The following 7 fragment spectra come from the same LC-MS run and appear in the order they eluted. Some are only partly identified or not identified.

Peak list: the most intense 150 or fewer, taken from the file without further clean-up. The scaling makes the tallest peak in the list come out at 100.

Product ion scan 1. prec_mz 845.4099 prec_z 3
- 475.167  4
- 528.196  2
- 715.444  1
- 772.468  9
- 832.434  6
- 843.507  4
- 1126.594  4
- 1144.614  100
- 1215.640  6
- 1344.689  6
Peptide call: EDSELSALTLMEAPLVDM(ox)EIRGV, possible, 55% / other, possible, 45%
Annotated peaks:
1144.61 → y10
1215.64 → y11
1344.69 → y12
1126.59 → y10-H2O

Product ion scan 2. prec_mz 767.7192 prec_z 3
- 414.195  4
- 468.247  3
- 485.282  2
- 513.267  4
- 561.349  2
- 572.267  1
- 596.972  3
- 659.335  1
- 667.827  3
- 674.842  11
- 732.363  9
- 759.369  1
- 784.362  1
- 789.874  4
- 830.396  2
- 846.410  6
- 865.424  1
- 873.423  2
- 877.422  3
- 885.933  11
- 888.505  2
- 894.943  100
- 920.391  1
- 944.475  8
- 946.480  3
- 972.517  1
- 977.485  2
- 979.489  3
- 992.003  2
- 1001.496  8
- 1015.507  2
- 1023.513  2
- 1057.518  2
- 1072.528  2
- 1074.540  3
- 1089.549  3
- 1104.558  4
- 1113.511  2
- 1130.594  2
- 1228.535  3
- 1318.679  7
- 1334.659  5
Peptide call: none found

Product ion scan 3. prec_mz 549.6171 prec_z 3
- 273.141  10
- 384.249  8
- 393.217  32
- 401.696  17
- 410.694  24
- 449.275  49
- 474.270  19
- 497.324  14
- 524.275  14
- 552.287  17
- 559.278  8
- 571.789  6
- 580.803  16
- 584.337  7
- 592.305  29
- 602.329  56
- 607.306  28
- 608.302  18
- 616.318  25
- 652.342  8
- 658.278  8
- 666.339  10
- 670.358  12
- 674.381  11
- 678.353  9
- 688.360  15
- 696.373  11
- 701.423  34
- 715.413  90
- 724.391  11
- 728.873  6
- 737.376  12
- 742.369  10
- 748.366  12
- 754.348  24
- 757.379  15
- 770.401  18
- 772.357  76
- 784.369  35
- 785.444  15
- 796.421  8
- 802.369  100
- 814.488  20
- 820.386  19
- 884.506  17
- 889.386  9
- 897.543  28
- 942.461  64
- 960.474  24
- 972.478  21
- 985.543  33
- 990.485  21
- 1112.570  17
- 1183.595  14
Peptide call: AGSGVATLGLPDSPGVPK and an aluminium ion in place of three protons (+23.958 Da), position not fixed by the fragments, possible, 40% / other, possible, 60%
Annotated peaks:
584.34 → y6
820.39 → y8
410.69 → y8²⁺
990.49 → y10
552.29 → y11²⁺
802.37 → y8-H2O
401.70 → y8-H2O²⁺
972.48 → y10-H2O
696.37 → b9-H2O

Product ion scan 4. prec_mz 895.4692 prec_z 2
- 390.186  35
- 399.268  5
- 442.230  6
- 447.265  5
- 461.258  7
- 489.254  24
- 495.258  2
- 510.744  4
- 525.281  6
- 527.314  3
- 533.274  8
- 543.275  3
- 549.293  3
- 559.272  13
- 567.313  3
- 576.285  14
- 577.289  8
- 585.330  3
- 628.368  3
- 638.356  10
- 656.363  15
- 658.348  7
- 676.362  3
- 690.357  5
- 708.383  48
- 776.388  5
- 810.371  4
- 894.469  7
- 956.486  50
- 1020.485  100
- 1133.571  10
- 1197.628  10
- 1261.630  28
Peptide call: TLLAEGAIPM(ox)GSVAWEK picked at isotope +1, likely, 80% / TLLAEGAIP(ox)MGSVAWEK picked at isotope +1, unlikely, 5%
Localization is not certain.
Annotated peaks for the first candidate:
533.27 → y4
1020.49 → y9
510.74 → y9²⁺
1133.57 → y10
1261.63 → y12
585.33 → b6
656.36 → b7
956.49 → y9-CH4SO
1197.63 → y12-CH4SO
567.31 → b6-H2O
638.36 → b7-H2O
628.37 → a7

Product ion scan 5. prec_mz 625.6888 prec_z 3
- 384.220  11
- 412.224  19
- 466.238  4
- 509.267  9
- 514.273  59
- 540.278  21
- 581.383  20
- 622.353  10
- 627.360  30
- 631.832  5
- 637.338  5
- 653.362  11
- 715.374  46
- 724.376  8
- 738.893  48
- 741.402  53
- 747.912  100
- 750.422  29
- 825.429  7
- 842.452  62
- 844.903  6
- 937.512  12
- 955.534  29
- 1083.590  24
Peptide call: AVPIPGSGLQLTNISH(ox)VR, unlikely, 35% / other, likely, 65%
Annotated peaks:
514.27 → y4
627.36 → y5
741.40 → y6
842.45 → y7
955.53 → y8
1083.59 → y9
747.91 → y14²⁺
622.35 → b7
724.38 → y6-NH3
825.43 → y7-NH3
937.51 → y8-H2O
738.89 → y14-H2O²⁺
540.28 → PGSGLQ internal

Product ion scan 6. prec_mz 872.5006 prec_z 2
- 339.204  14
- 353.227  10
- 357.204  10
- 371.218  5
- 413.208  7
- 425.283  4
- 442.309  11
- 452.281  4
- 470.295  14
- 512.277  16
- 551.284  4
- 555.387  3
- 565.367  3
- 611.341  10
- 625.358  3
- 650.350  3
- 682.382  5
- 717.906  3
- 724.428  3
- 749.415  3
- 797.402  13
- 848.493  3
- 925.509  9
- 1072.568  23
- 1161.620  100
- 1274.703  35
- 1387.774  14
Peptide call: GVSLLLPTDVVVADKFA, probable, 90%
Annotated peaks:
551.28 → y5
650.35 → y6
749.42 → y7
848.49 → y8
1161.62 → y11
1274.70 → y12
1387.77 → y13
470.30 → b5
339.20 → b4-H2O
452.28 → b5-H2O
565.37 → b6-H2O
611.34 → PTDVVV internal

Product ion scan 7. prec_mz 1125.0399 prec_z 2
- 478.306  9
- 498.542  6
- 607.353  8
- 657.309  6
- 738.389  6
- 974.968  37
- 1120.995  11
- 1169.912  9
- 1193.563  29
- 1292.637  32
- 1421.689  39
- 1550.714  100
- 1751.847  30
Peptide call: WNPTSIEEVDENEVEALFK, probable, 90%
Annotated peaks:
478.31 → y4
607.35 → y5
1193.56 → y10
1292.64 → y11
1421.69 → y12
1550.71 → y13
974.97 → y17²⁺
657.31 → PTSIEE internal

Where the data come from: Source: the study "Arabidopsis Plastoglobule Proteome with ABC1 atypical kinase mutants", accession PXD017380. Sample origin: Arabidopsis thaliana. The sample: strain: Col-0; time: 2.5 weeks growth; medium: soil, 16 hour photoperiod. Enzyme: trypsin. Source instrument: Q Exactive.